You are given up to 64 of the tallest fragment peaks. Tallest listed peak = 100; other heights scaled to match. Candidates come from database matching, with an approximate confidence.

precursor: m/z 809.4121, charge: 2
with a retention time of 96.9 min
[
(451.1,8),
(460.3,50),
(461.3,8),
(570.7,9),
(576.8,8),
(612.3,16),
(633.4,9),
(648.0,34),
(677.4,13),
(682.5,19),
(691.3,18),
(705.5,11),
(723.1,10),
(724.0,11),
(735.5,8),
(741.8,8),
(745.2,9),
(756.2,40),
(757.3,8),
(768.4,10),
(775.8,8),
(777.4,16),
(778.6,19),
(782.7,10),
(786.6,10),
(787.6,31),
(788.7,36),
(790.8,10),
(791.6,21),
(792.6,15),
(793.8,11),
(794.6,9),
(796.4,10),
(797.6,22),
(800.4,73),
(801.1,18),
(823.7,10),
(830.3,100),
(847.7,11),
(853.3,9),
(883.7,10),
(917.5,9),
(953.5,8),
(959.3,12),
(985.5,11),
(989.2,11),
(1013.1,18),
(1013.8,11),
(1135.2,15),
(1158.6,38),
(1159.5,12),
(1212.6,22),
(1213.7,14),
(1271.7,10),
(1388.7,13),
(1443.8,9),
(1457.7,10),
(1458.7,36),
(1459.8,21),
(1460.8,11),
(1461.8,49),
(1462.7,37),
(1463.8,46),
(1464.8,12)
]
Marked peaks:
ion	m/z
y(4)	460.3
y(6) +C[Carbamidomethyl]D	735.5
y(8) +YS	985.5
y(11) +GGL	1212.6
b(4)	633.4
b(5) +Y	796.4
b(6) +S	883.7
b(8) +C[Carbamidomethyl]D	1158.6
b(9) +I	1271.7
b(11) +TA	1443.8
a(5)	768.4
parent-H2O^2+	800.4
y(4) M+1	461.3
b(8) M+1	1159.5
y(11) M+1	1213.7
Sequence: [TMTpro]-TGGLYSC[Carbamidomethyl]DITAR
Certainty: secure, 99%
Molecular formula: C62[13C]7H113N17[15N]2O23S; Calculated monoisotopic mass: 1616.8153 Da; Matched intensity: 25%; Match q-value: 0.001; From protein: Integrin alpha-6 (ITGA6, P23229); Position in protein: 80-91; Protein's organism: Homo sapiens; Observed mass: 1616.810 Da; Order not shown by the fragments: G2-L4, C7-D8, T10-A11

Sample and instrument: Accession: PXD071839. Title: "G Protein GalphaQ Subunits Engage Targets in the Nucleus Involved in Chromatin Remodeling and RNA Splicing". Biological source: Homo sapiens. Proteolytic enzyme: trypsin. Instrument: Orbitrap Fusion, CID. Fragment tolerance: 0.5 m/z.